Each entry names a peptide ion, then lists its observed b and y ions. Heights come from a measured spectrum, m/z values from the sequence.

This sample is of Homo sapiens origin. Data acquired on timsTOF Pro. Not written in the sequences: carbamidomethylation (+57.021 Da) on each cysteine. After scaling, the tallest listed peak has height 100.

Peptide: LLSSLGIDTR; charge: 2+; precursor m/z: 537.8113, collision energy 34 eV
276.167	97	y2
391.194	81	y3
561.299	26	y5
571.345	10	b6
674.383	62	y6
761.415	83	y7
799.456	30	b8
848.447	100	y8
961.531	44	y9

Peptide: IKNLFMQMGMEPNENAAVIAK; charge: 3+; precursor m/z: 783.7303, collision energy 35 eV
469.313	37	b4
513.783	100	y10²⁺
532.275	50	b9²⁺
616.382	57	b5
662.317	80	b11²⁺
686.420	44	y7
710.843	68	b12²⁺
747.422	67	b6
801.884	48	y15²⁺
815.462	51	y8
875.481	34	b7
929.505	42	y9
1026.558	36	y10
1063.543	14	b9
1118.550	51	y20²⁺
1194.583	54	b10

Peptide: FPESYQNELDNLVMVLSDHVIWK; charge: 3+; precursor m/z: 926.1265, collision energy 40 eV
442.735	83	y7²⁺
446.276	43	y3
548.811	84	y9²⁺
614.331	100	y10²⁺
624.266	52	b5
682.404	41	y5
720.408	62	y12²⁺
797.430	7	y6
884.462	35	y7
956.006	71	y16²⁺
997.547	52	y8
1077.057	69	y18²⁺
1108.495	39	b9
1116.518	50	b19²⁺
1227.655	57	y10
1326.724	10	y11
1337.564	57	b11

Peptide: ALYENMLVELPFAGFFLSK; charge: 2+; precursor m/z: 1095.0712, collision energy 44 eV
494.297	55	y4
698.387	54	y6
722.318	10	b6
769.424	100	y7
835.402	79	b7
1063.513	62	b9
1176.597	53	b10

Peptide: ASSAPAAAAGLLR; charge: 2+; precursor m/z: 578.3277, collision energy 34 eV
529.346	93	y5
556.273	72	b7
600.383	91	y6
627.310	79	b8
671.420	84	y7
742.457	71	y8
839.510	100	y9
910.547	63	y10
997.579	53	y11